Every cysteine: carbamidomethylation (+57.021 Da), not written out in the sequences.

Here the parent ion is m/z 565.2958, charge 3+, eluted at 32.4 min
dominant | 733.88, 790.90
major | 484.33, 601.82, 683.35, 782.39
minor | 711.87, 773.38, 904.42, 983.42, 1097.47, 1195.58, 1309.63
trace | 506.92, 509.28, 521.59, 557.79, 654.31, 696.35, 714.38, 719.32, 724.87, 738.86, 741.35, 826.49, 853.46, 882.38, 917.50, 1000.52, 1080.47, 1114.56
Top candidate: INTYANFRDDVLPR - 0.99
Formula: C75H116N22O23; Precursor error: +4.2 ppm
Identified fragments: 484.33 y4; 714.38 y6; 509.28 y8^2; 601.82 y10^2; 683.35 y11^2; 733.88 y12^2; 790.90 y13^2; 1309.63 b11; 711.87 b12^2; 696.35 y6-H2O; 853.46 y7-NH3; 1000.52 y8-NH3; 1114.56 y9-NH3; 557.79 y9-NH3^2; 724.87 y12-H2O^2; 782.39 y13-NH3^2

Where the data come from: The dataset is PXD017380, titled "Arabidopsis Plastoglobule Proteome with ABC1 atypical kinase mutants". The sample was sourced from Arabidopsis thaliana. Conditions of this sample: strain: Col-0; time: 2.5 weeks growth; medium: soil, 16 hour photoperiod. The protein sample was treated with trypsin for digestion. Acquisition was done on Q Exactive.